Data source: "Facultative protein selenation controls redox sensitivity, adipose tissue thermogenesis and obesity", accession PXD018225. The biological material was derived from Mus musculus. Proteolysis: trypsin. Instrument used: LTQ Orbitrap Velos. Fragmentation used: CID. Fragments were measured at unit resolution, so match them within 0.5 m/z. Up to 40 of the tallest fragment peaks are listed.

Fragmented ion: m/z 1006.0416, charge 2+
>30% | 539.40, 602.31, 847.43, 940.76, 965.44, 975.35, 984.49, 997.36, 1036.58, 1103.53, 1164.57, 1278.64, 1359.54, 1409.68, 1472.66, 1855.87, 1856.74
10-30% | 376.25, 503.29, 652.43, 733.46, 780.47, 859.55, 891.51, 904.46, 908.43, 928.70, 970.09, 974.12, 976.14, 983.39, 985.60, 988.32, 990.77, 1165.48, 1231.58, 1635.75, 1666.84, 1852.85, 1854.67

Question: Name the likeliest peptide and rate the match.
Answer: (+229.16)-DTGVMNGAQQQIYK(+229.16)
Probability: 99%
Runners-up: -

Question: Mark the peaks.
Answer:
  997.36 parent-H2O++
  539.40 y(2)
  602.31 b(4)
  1409.68 y(10)
  975.35 b(8)
  1472.66 b(12)
  1103.53 b(9)
  1278.64 y(9)
  847.43 b(6)
  1164.57 y(8)
  1359.54 b(11)
  1036.58 y(6)
  652.43 y(3)
  503.29 b(3)
  780.47 y(4)
  1635.75 b(13)
  376.25 y(1)
  733.46 b(5)
  1666.84 y(13)
  1231.58 b(10)
  1165.48 y(8) isotope
  908.43 y(5)
  904.46 b(7)
  891.51 y(5)-NH3

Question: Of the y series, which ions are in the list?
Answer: y1, y2, y3, y4, y5, y6, y8, y9, y10 and y13.

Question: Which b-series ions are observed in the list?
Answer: b3, b4, b5, b6, b7, b8, b9, b10, b11, b12 and b13.